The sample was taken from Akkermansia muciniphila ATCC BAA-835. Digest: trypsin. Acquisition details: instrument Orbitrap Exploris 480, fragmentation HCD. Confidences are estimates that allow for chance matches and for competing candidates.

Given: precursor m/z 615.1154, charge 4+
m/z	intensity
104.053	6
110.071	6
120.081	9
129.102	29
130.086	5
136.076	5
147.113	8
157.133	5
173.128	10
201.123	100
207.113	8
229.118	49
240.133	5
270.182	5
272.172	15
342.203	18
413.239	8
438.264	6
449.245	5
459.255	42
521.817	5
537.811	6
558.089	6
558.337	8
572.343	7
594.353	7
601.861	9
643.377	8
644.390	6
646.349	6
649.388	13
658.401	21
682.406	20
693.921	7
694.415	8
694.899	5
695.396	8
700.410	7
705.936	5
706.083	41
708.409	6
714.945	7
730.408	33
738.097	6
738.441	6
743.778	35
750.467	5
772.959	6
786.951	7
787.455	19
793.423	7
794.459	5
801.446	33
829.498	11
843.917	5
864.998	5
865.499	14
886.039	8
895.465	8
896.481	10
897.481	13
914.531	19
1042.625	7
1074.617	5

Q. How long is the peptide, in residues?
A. 23 residues.

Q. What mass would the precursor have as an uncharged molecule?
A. Using (m/z − 1.00728) × 4, the mass is 2456.432 Da.

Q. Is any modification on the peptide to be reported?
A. No, none to report.

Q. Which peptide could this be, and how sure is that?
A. DLLAVLRLHNAAQKLASALPSQK (prob. 0.99)

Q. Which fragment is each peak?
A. immonium H = 110.07 | y1-H2O = 129.10 | y1-NH3 = 130.09 | y1 = 147.11 | a2 = 201.12 | b2 = 229.12 | b3 = 342.20 | b4 = 413.24 | y4 = 459.26 | y10++ = 521.82 | y21++++ = 558.09 | y21++++ iso1 = 558.34 | y5 = 572.34 | y6 = 643.38 | y18+++ = 649.39 | y19+++ = 682.41 | y20+++ = 706.08 | b13++ = 708.41 | y7 = 730.41 | y21+++ = 743.78 | y8 = 801.45 | y9 = 914.53 | y10 = 1042.63